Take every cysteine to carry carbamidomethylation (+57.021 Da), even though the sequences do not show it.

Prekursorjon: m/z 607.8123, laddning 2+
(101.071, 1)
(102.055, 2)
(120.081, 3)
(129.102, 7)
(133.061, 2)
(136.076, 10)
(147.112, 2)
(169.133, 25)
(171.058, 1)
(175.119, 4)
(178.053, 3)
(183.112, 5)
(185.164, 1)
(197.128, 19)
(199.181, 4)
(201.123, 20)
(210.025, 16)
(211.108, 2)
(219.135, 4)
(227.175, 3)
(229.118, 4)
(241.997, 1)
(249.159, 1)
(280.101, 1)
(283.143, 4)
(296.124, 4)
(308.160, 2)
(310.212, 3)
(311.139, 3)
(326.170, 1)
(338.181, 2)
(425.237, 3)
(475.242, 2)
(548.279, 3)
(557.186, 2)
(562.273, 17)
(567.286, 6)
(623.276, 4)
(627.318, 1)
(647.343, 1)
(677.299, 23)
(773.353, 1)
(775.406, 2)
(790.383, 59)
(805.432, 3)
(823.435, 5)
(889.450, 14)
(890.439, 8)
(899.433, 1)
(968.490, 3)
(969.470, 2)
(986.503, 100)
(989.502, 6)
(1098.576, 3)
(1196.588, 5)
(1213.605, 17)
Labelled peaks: 102.06: a1+; 136.08: imm Y; 169.13: internal-VP-CO; 197.13: internal-VP; 201.12: a2+; 211.11: b2-H2O+; 229.12: b2+; 308.16: b3-H2O+; 310.21: internal-PVL; 326.17: b3+; 338.18: y2+; 425.24: b4+; 475.24: y3+; 562.27: y4+; 677.30: y5+; 773.35: y6-NH3+; 790.38: y6+; 889.45: y7+; 968.49: y8-H2O+; 969.47: y8-NH3+; 986.50: y8+
Possible sequences:
1. EVPVLDSHRY - 0.99
Modified residues: none; Molecular formula: C54H83N15O17; Calculated mass: 1213.6091 Da; Precursor error: +0.7 ppm; Matched intensity: 69%; Bonds covered: 7 of 9; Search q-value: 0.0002; Species: Acanthamoeba castellanii; Stretches of unproven order: E1-V2, R9-Y10

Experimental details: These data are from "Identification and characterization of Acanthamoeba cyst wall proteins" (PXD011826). Sampled organism(s): Acanthamoeba castellanii str. Neff. Proteomic identification of cyst wall proteins of Acanthamoeba castellanii from purified mature cyst walls. Biological replicates were digested in solution or in gel with trypsin or chymotrypsin and analysed by LC-MS/MS to identify lectin families. Conditions of this sample: strain: Neff; material: purified mature cyst walls. enzyme=trypsin.